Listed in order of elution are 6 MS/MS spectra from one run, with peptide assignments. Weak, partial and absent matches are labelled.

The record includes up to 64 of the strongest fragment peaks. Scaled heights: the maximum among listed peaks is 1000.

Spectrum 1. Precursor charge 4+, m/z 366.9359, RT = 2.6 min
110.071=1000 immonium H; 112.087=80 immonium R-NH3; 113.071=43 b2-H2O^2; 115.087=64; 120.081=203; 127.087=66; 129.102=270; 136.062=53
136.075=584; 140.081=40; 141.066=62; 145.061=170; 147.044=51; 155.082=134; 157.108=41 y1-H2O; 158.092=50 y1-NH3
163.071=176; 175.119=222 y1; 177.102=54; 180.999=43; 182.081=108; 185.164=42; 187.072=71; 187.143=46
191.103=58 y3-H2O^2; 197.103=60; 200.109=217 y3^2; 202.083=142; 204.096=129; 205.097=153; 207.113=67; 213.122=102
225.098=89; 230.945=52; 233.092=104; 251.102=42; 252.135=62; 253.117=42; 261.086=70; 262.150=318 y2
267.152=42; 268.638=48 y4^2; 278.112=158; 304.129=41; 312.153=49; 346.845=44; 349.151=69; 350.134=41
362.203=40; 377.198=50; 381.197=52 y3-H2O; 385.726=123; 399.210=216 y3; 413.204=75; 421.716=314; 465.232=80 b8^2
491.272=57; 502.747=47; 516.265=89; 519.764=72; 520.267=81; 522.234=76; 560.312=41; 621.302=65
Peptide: KNHEHSPVHHSR (confidence 0.90)
Error: +1.0 ppm; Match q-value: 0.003; Source protein: USP6 N-terminal-like protein (Usp6nl, Q80XC3); Residues: 408-419; Measured neutral mass: 1463.714 Da

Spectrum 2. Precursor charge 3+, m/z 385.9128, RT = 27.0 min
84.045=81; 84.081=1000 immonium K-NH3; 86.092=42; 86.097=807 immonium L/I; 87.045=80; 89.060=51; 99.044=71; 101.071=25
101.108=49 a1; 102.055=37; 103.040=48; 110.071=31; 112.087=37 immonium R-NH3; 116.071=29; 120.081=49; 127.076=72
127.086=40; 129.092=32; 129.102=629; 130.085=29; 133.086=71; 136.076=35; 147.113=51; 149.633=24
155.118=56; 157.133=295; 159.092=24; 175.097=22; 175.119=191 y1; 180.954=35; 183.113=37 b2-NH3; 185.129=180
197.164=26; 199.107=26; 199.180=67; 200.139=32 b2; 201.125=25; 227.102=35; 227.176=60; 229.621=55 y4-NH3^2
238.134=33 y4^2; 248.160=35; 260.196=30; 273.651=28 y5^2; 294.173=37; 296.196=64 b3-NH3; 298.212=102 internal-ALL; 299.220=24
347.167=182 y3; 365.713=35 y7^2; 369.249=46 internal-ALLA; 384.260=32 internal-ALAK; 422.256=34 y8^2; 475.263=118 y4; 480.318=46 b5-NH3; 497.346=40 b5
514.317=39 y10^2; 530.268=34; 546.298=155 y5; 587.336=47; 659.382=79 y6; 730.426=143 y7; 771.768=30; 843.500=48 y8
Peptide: KALLALAKGDR (confidence 0.99)
Error: +2.6 ppm; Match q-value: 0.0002; Source protein: Annexin A1 (Anxa1, P10107); Residues: 178-188; Measured neutral mass: 1154.717 Da

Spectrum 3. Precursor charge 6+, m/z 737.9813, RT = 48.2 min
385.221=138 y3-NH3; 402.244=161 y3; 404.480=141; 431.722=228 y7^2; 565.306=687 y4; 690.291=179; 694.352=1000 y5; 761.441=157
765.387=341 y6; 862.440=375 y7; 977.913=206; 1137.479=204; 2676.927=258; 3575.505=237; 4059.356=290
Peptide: SLTMVEDNEDDDEDGEELLHHHRGSHC[+57.0215]SGSGDPAEYNLR (confidence 0.60) or none of these (confidence 0.40)
Measured neutral mass: 4421.844 Da

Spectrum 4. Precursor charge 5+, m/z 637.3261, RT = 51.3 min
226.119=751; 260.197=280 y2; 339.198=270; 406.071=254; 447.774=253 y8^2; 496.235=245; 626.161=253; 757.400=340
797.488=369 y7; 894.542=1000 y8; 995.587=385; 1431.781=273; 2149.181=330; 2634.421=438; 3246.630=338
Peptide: DAQPQLEEADDDLDSKLNYKPPPQKSLK (confidence 0.60) or none of these (confidence 0.40)
Measured neutral mass: 3181.594 Da

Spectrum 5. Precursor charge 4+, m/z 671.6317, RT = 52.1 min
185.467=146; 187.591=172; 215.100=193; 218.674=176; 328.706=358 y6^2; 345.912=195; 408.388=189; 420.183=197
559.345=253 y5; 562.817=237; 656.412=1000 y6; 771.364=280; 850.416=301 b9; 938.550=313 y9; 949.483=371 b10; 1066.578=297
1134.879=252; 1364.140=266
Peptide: IATGHGQQGVTQVVLKGAPGQPGTILR (confidence 0.60) or none of these (confidence 0.40)
Measured neutral mass: 2682.498 Da

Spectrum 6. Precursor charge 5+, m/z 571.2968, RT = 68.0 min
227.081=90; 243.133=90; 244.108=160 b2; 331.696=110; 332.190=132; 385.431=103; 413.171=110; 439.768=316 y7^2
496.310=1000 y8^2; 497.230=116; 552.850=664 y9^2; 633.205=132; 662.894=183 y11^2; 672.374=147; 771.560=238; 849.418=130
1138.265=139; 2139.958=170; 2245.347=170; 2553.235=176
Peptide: WGYPGEEHSVLTGDGYILSIHRIPR (confidence 0.60) or none of these (confidence 0.40)
Measured neutral mass: 2851.448 Da

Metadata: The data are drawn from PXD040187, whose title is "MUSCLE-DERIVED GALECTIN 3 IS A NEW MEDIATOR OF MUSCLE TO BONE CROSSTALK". The origin of the sample is Mus musculus. Cleaved with trypsin. Instrument of acquisition: Q Exactive.